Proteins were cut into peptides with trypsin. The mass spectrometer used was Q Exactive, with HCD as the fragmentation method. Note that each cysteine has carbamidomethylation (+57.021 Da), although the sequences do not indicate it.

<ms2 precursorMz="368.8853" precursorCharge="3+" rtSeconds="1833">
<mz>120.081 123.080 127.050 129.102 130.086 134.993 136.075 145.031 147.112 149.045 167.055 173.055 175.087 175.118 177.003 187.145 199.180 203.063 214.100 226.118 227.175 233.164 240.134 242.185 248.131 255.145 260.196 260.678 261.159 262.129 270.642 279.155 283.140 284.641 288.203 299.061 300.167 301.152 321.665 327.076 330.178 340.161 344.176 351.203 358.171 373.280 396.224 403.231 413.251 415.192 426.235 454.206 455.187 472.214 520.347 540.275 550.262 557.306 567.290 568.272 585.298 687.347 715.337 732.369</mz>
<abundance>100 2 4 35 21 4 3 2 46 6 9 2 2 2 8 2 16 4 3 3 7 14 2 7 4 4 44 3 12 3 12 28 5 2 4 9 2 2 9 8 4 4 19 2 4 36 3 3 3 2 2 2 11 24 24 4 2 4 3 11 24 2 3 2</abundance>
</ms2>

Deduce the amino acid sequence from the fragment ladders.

Precursor neutral mass is 1103.634 Da (m/z 368.8853, charge state 3+).

y series (read from the C-terminus; start 19.018, water plus a proton):
y1 147.112: +128.094 = K
y2 260.196: +113.084 = L/I
y3 373.280: +113.084 = L/I
y4 520.347: +147.067 = F
From the final y ion to the whole peptide (MH+): 584.29 = a gap, left open

b series, read from the N-terminus, beginning at a proton (1.007):
b2 173.055: +172.048 = possibly D + G
b3 301.152: +128.097 = K
b4 358.171: +57.019 = G
b5 472.214: +114.043 = N
b6 585.298: +113.084 = L/I
b7 732.369: +147.071 = F
End of the b ladder to MH+ - H2O: 354.26 = a gap, left open

What the steps support is <gap 172.048>KGNLFLLK; they leave the rest open. I and L are not distinguished.

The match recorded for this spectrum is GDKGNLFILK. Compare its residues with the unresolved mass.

Gap 172.048 -> GD (172.048)
Calculated mass 1103.634 Da; observed 1103.634 Da.

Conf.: 99%
Marked peaks: {"147.112": "y1", "260.196": "y2", "373.280": "y3", "187.145": "y3^2", "520.347": "y4", "260.678": "y4^2", "173.055": "b2", "301.152": "b3", "358.171": "b4", "472.214": "b5", "585.298": "b6", "732.369": "b7", "129.102": "y1-H2O", "130.086": "y1-NH3", "242.185": "y2-H2O", "283.140": "b3-H2O", "340.161": "b4-H2O", "454.206": "b5-H2O", "455.187": "b5-NH3", "567.290": "b6-H2O", "568.272": "b6-NH3", "284.641": "b6-NH3^2", "715.337": "b7-NH3", "330.178": "a4", "557.306": "a6", "199.180": "internal IL-CO", "227.175": "internal IL", "233.164": "internal LF-CO", "261.159": "internal LF", "300.167": "internal KGN", "413.251": "internal KGNL", "415.192": "internal DKGN", "120.081": "imm F"}